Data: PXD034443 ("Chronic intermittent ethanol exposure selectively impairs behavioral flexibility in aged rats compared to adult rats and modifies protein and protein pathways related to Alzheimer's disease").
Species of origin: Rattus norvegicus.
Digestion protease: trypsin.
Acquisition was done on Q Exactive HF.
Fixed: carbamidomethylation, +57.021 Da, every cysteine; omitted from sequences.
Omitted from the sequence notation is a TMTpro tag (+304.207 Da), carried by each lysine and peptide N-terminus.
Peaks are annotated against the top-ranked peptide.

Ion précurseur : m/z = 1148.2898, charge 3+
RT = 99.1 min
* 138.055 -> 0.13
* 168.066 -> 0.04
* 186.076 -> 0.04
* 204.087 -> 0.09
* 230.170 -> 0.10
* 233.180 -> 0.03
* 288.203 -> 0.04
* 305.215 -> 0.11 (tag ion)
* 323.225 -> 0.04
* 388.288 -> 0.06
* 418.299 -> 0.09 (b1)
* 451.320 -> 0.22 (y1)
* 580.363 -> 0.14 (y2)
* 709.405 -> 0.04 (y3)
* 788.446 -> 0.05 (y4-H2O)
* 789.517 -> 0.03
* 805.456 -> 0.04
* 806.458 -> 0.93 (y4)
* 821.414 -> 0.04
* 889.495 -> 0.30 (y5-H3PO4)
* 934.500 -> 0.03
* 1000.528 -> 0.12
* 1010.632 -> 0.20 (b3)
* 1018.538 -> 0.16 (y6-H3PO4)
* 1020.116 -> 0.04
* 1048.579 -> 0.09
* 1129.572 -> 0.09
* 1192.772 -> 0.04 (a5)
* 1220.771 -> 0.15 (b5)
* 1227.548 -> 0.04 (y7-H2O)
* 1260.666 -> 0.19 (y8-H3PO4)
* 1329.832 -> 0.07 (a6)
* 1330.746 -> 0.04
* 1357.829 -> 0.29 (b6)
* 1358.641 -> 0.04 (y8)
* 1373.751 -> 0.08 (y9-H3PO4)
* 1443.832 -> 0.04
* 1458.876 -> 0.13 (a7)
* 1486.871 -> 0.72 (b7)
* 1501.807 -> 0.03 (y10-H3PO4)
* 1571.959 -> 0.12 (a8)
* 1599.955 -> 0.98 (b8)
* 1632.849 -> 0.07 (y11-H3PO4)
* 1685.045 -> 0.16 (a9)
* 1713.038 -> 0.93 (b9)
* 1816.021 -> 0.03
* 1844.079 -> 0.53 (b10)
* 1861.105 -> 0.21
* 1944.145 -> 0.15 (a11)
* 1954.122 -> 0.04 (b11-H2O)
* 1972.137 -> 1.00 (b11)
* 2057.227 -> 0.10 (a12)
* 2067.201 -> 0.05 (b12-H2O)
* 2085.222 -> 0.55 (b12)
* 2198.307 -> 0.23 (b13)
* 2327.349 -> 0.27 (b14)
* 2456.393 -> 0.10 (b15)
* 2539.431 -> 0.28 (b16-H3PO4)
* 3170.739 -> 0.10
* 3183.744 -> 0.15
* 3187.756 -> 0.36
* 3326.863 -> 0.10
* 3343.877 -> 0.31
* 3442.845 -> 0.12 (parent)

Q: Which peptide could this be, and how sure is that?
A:
1) ICKPLHELIMQLLEET[+79.9663]PEEK: 99%